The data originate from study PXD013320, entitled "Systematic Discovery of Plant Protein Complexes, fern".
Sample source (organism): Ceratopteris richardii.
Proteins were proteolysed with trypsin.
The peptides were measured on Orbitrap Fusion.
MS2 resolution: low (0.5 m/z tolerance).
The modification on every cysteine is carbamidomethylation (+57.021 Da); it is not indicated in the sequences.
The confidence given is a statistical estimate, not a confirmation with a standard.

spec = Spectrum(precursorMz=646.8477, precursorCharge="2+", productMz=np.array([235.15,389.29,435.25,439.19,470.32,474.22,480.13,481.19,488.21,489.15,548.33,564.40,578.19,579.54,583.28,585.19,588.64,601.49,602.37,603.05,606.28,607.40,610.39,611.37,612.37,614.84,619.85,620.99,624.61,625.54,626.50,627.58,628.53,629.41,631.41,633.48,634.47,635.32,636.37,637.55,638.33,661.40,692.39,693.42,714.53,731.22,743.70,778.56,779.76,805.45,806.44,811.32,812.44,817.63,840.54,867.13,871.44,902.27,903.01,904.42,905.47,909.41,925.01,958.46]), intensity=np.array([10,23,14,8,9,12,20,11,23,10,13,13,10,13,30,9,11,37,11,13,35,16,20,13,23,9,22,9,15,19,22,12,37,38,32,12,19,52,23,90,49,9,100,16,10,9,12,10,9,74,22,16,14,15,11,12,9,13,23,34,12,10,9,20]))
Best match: VSMAVIGSISGSGK (probable, 90%)
Calculated monoisotopic mass: 1291.6806 Da
Intensity explained: 45%
Backbone bonds with an ion: 6 of 13
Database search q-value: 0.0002
Protein: phosphoribosylformylglycinamidine synthase (KP509_32G050500, A0A8T2QUX2)
Protein positions: 675-688
Organism: Ceratopteris richardii
Peak identities:
- b4, 389.29
- y5, 435.25
- b5-H2O, 470.32
- b5, 488.21
- b5 13C, 489.15
- y6, 548.33
- b6-H2O, 583.28
- b6, 601.49
- b6 13C, 602.37
- y7, 635.32
- y7 13C, 636.37
- parent-H2O++, 637.55
- y8, 692.39
- y8 13C, 693.42
- y9, 805.45
- y9 13C, 806.44
- b9-H2O, 840.54
- y10, 904.42
- y10 13C, 905.47